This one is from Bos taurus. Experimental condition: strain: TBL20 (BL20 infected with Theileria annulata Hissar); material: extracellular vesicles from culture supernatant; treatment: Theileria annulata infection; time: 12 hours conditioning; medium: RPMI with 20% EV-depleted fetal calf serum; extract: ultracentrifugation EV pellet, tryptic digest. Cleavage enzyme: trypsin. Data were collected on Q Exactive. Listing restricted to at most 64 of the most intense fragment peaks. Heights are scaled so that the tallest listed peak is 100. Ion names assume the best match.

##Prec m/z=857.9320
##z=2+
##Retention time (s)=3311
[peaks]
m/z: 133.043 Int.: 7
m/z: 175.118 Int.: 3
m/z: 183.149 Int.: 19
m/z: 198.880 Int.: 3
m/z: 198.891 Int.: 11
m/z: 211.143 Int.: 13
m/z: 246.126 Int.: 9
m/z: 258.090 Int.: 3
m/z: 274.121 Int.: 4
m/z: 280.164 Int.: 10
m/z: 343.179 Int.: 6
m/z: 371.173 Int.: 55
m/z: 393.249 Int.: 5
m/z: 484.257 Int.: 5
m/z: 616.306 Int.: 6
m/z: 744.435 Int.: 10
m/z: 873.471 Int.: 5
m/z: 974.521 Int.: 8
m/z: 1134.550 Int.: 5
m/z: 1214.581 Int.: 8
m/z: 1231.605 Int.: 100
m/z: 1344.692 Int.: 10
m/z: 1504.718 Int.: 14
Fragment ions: 175.118 y1, 744.435 y7, 873.471 y8, 974.521 y9, 1134.550 y10, 1231.605 y11, 616.306 y11++, 1344.692 y12, 1504.718 y13, 211.143 b2, 371.173 b3, 484.257 b4, 1214.581 y11-NH3, 183.149 a2, 343.179 a3, 246.126 int(IC(cam)-CO), 258.090 int(PC(cam)), 274.121 int(IC(cam)), 133.043 imm(C(cam))
Assignment: PIC(cam)LPC(cam)TEGSIQALR [99%]
Mods: carbamidomethylation on C3 and carbamidomethylation on C6
Calculated monoisotopic mass: 1713.8542 Da
Share of listed intensity explained: 91%
Bonds covered: 8 of 14
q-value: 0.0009
Protein match: Complement factor B (CFB, P81187)
Residues: 594-608
Species: Bos taurus
Measured neutral mass: 1713.849 Da